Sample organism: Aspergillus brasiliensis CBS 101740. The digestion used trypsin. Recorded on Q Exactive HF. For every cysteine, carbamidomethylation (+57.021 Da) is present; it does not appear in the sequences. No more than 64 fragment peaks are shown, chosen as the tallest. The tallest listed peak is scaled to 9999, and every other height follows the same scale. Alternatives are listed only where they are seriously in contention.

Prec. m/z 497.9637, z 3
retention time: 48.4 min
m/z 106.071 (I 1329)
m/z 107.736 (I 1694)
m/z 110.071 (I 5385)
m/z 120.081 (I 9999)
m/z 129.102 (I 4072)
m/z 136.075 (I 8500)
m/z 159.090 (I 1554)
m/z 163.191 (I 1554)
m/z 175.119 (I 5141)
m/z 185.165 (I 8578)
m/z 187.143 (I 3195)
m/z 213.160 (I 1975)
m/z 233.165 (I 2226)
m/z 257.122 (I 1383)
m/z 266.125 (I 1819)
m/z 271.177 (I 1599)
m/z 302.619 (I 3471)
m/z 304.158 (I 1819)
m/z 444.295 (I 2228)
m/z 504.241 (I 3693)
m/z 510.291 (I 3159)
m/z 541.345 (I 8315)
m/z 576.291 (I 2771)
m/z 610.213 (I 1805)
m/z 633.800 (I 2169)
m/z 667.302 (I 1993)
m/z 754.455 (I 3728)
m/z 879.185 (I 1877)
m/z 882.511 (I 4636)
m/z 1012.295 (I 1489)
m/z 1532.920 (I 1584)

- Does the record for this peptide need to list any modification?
  No modifications to list.

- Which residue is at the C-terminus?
  R, that is, arginine.

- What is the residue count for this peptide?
  A total of 13 residues.

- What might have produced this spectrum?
  VIFIHQNVPGVLR
Reliability: 99%

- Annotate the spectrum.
  110.071 imm. H
120.081 imm. F
175.119 y1
185.165 a2
213.160 b2
266.125 internal HQ
271.177 y5++
444.295 y4
510.291 y9++
541.345 y5
754.455 y7
882.511 y8

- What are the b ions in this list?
  b2.

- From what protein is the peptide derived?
  Phosphoglycerate dehydrogenase (ASPBRDRAFT_184765, A0A1L9UB71), residues 405 to 417.